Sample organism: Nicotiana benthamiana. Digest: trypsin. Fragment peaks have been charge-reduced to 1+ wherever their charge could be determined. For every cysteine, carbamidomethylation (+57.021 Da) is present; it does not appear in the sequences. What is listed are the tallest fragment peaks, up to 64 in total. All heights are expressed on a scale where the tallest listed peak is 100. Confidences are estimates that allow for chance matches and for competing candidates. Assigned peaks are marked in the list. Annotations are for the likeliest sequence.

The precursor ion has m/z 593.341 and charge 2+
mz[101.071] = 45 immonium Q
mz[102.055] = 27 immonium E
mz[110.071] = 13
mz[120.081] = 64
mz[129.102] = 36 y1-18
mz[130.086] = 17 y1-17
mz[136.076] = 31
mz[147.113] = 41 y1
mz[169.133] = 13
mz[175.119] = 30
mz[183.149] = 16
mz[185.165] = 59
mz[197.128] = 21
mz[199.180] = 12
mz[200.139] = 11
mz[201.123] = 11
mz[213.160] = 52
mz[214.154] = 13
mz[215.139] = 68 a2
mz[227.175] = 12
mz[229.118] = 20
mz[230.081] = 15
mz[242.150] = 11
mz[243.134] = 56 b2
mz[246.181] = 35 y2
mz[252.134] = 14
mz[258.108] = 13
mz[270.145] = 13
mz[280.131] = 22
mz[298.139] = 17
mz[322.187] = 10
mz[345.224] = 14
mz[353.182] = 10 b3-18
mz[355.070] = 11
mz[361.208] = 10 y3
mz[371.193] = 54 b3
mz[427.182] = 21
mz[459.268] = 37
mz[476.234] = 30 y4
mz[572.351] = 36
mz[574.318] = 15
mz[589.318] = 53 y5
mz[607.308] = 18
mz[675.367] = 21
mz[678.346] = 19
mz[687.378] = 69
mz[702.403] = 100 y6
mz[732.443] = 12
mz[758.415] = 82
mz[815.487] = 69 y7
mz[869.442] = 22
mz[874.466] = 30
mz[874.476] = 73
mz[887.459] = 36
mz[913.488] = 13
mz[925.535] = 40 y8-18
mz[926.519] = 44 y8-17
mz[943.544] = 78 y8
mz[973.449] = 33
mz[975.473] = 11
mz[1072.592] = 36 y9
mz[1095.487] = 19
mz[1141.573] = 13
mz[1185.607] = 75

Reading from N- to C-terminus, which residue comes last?
K = lysine.

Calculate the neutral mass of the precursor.
Using (m/z − 1.00728) × 2, the mass is 1184.667 Da.

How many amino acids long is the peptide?
Peptide length = 10 residues.

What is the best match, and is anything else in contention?
IEQILLDDVK
Match probability: 0.99

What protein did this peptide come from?
Uncharacterized protein LOC104227794 isoform X1 (LOC104227794, A0A1U7WUQ0, Nicotiana sylvestris), residues 112 to 121; number of other genes with the same peptide: 1.

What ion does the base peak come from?
m/z 702.403 is identified as y6, representing the last 6 residues (LLDDVK), charge 1+.

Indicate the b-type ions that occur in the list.
b2 and b3.

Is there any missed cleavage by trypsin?
None present.